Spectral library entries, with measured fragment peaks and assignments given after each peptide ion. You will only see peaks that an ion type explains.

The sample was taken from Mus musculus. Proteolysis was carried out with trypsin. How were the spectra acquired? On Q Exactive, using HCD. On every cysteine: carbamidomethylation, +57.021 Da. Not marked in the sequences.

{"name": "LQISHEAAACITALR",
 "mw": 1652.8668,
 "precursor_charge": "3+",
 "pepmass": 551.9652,
 "peaks": [[133.043, 17, "imm. C(cam)"], [175.119, 29, "y1"], [201.124, 4, "internal-IS"], [225.124, 11, "b2-17"], [242.150, 29, "b2"], [267.109, 12, "internal-HE"], [359.241, 20, "y3"], [425.724, 5, "b8(2+)"], [460.288, 100, "y4"], [573.374, 47, "y5"], [579.329, 6, "b5"], [606.813, 11, "y11(2+)"], [650.321, 10, "y12(2+)"], [706.868, 13, "y13(2+)"], [708.367, 5, "b6"], [733.401, 46, "y6"], [761.889, 6, "y14-18(2+)"], [762.385, 16, "b7-17"], [779.407, 16, "b7"], [804.449, 32, "y7"], [850.444, 21, "b8"], [875.479, 17, "y8"], [921.479, 27, "b9"], [946.508, 24, "y9"], [1075.552, 14, "y10"], [1081.511, 10, "b10"]]}
Estimated confidence: 0.99